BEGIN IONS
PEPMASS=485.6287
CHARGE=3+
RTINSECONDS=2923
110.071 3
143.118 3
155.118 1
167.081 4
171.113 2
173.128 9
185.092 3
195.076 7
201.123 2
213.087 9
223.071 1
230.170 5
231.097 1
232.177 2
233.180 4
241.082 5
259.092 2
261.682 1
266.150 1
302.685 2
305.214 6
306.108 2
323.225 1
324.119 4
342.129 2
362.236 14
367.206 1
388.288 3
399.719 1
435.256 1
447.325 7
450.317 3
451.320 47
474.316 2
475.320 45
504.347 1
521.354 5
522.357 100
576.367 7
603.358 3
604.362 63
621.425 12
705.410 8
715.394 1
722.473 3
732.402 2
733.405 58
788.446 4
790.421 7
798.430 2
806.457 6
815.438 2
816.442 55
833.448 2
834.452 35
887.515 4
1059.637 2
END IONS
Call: [TMTpro]-GLEETVAK[TMTpro]
Match probability: 99%
Modifications: a TMTpro tag on the N-terminus and a TMTpro tag on K8; Calculated monoisotopic mass: 1453.8637 Da; Mass error: +0.4 ppm; Intensity explained: 85%; Protein match: Kinesin-1 heavy chain (Kif5b, Q2PQA9); Protein positions: 784-791; Measured neutral mass: 1453.864 Da; Residues whose order the peaks leave open: none
Peak labels: 451.320 is y1+ +K[TMTpro], 522.357 is y2+ +A, 261.682 is y2++, 621.425 is y3+ +V, 722.473 is y4+ +T, 362.236 is b1+ +[TMTpro]-G, 475.320 is b2+ +L, 604.362 is b3+ +E, 733.405 is b4+ +E, 834.452 is b5+ +T, 504.347 is y2-H2O+, 715.394 is b4-H2O+, 816.442 is b5-H2O+, 447.325 is a2+, 576.367 is a3+, 705.410 is a4+, 806.457 is a5+, 143.118 is VA-CO internal, 171.113 is VA internal, 173.128 is TV-CO internal, 201.123 is TV internal, 213.087 is ET-H2O internal, 231.097 is ET internal, 241.082 is EE-H2O internal, 259.092 is EE internal, 305.214 is intact tag

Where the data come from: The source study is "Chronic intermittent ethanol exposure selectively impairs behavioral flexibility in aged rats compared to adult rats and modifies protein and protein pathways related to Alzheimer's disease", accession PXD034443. The sample was prepared from Rattus norvegicus. Recorded for this sample: material: hippocampus; time: aged (70 weeks old at start); tmt mix: ethanol gavage and water gavage rats; fraction: 22. Cleaved with trypsin. Run on Q Exactive HF.